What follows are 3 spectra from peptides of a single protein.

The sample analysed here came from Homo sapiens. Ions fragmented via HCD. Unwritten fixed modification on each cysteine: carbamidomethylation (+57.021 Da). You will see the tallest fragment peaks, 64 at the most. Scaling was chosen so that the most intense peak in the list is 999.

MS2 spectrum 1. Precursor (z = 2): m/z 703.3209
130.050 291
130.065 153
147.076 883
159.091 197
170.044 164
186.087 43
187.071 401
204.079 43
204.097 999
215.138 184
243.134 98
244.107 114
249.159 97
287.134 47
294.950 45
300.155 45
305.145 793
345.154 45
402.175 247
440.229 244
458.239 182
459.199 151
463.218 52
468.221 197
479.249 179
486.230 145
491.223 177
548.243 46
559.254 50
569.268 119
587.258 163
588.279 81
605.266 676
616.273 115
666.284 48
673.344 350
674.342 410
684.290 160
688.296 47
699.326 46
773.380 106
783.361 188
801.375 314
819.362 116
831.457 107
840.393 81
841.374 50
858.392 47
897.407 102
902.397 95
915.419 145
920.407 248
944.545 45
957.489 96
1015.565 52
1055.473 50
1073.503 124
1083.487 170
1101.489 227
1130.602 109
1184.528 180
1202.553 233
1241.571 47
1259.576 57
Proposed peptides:
1) EIGWTDVGGWTGQ - secure, 99%
Identified fragments: 130.050 = y(1)-NH3 | 147.076 = y(1) | 159.091 = W immonium | 186.087 = y(2)-H2O | 187.071 = y(2)-NH3 | 204.097 = y(2) | 215.138 = a(2) | 243.134 = b(2) | 244.107 = int(GW) | 287.134 = y(3)-H2O | 300.155 = b(3) | 305.145 = y(3) | 345.154 = int(GWT) | 402.175 = int(GGWT) | 458.239 = a(4) | 468.221 = b(4)-H2O | 486.230 = b(4) | 491.223 = y(4) | 548.243 = y(5) | 569.268 = b(5)-H2O | 587.258 = y(6)-H2O | 605.266 = y(6) | 773.380 = a(7) | 783.361 = b(7)-H2O | 801.375 = b(7) | 819.362 = y(8) | 840.393 = b(8)-H2O | 858.392 = b(8) | 897.407 = b(9)-H2O | 902.397 = y(9)-H2O | 915.419 = b(9) | 920.407 = y(9) | 1073.503 = a(10) | 1083.487 = b(10)-H2O | 1101.489 = b(10) | 1184.528 = b(11)-H2O | 1202.553 = b(11) | 1259.576 = b(12)

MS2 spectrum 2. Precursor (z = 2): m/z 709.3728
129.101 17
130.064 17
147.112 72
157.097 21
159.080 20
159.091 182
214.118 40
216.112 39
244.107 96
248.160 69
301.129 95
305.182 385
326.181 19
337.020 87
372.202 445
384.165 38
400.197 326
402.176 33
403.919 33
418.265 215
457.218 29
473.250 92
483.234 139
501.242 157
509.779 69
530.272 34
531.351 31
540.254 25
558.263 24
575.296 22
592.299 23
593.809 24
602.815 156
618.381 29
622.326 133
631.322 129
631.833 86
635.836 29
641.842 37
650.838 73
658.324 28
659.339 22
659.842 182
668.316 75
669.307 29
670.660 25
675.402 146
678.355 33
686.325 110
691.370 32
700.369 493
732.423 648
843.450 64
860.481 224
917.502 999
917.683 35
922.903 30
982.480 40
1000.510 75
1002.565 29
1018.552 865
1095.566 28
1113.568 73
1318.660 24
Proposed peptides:
1) VGGWTGQGGSILGTK - secure, 99%
Identified fragments: 129.101 = a(2) | 147.112 = y(1) | 157.097 = b(2) | 159.091 = W immonium | 214.118 = b(3) | 216.112 = int(GW-CO) | 244.107 = int(GW) | 248.160 = y(2) | 301.129 = int(GGW) | 305.182 = y(3) | 372.202 = a(4) | 400.197 = b(4) | 402.176 = int(GGWT) | 418.265 = y(4) | 473.250 = a(5) | 483.234 = b(5)-H2O | 501.242 = b(5) | 509.779 = y(11)^2 | 530.272 = a(6) | 531.351 = y(5) | 540.254 = b(6)-H2O | 558.263 = b(6) | 593.809 = y(12)-H2O^2 | 602.815 = y(12)^2 | 618.381 = y(6) | 622.326 = y(13)-H2O^2 | 650.838 = y(14)-H2O^2 | 659.842 = y(14)^2 | 668.316 = b(7)-H2O | 675.402 = y(7) | 686.325 = b(7) | 700.369 = prec-H2O^2 | 732.423 = y(8) | 843.450 = y(9)-NH3 | 860.481 = y(9) | 917.502 = y(10) | 982.480 = b(11)-H2O | 1018.552 = y(11) | 1113.568 = b(12) | 1318.660 = y(14)

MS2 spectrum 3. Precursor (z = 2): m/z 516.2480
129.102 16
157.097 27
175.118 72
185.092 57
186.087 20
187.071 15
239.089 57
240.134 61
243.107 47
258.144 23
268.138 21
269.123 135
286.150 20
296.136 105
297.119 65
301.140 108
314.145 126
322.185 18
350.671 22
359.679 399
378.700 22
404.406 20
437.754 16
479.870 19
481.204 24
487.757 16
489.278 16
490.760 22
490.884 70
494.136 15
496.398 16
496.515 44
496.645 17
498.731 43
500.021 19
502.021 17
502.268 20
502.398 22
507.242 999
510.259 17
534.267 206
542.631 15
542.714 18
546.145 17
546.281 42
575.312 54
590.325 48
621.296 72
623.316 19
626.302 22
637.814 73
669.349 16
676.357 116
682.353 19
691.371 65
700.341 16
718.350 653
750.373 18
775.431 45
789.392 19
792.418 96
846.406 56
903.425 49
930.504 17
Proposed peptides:
1) QGGAPSPFDR - secure, 99%
Identified fragments: 157.097 = int(PS-CO) | 175.118 = y(1) | 185.092 = int(PS) | 186.087 = b(2) | 243.107 = b(3) | 286.150 = a(4) | 296.136 = b(4)-H2O | 297.119 = b(4)-NH3 | 314.145 = b(4) | 350.671 = y(6)-H2O^2 | 359.679 = y(6)^2 | 481.204 = b(6)-NH3 | 507.242 = prec-H2O^2 | 534.267 = y(4) | 621.296 = y(5) | 700.341 = y(6)-H2O | 718.350 = y(6) | 789.392 = y(7) | 846.406 = y(8) | 903.425 = y(9)

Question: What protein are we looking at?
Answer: ATP-dependent 6-phosphofructokinase, platelet type (PFKP, Q01813).

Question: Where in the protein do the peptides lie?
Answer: EIGWTDVGGWTGQ (460-472), VGGWTGQGGSILGTK (466-480), QGGAPSPFDR (674-683).

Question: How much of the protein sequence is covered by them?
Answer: 4% coverage, from 31 of 784 residues.